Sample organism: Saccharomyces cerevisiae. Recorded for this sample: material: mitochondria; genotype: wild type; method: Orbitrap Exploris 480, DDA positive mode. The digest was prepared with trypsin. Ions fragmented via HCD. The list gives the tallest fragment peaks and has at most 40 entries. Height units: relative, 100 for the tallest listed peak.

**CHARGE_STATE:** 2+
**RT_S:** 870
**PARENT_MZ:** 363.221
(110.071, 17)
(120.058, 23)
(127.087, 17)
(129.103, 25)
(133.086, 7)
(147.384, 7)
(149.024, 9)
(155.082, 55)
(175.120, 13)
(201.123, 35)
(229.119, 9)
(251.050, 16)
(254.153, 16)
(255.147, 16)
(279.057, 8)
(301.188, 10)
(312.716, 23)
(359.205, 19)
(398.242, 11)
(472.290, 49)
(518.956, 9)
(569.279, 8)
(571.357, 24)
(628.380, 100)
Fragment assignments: 175.120 [y1], 359.205 [y3], 472.290 [y4], 571.357 [y5], 628.380 [y6], 155.082 [b2], 254.153 [b3], 255.147 [y2-NH3], 127.087 [a2], 201.123 [int. LS]
Suggested sequence: PGVLSPR
Probability: 99%
Explained intensity: 66%
Organism: Saccharomyces cerevisiae
Residues the ladder does not order: S5-P6